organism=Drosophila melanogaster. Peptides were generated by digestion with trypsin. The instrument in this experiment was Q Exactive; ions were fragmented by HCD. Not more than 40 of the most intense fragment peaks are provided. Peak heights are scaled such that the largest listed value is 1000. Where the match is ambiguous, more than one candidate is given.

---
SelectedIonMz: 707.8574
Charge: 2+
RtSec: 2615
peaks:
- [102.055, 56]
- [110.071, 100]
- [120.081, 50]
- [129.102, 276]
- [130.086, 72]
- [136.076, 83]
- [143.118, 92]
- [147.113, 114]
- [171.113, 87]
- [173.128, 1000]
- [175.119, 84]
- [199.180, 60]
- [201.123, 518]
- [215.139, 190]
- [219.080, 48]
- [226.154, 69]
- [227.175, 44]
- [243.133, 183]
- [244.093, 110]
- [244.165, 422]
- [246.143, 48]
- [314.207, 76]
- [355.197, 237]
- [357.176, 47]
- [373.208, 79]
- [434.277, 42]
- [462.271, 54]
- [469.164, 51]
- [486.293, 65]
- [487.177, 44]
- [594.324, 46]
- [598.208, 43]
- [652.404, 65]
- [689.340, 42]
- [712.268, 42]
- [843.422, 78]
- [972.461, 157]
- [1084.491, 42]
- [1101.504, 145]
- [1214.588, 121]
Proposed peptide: SILEENNEIEPK
ID confidence: 99%
Other candidates: none
Mods: none; Mass error: +1.1 ppm; Share of listed intensity explained: 80%; Bond coverage: 8 of 11; From protein: Pre-mRNA-splicing factor 38 (Prp38, Q7JVL3); Protein positions: 169-180; Residues whose order the peaks leave open: S1-I2, N6-E8
Marked peaks: immonium E 102.06, y1-H2O 129.10, y1-NH3 130.09, y1 147.11, a2 173.13, int IL-CO 199.18, b2 201.12, int LE-CO 215.14, y2-H2O 226.15, int IL 227.18, int LE 243.13, int EN 244.09, y2 244.17, b3 314.21, y3-H2O 355.20, int NEI 357.18, y3 373.21, y4 486.29, int EENN 487.18, y7 843.42, y8 972.46, y9 1101.50, y10 1214.59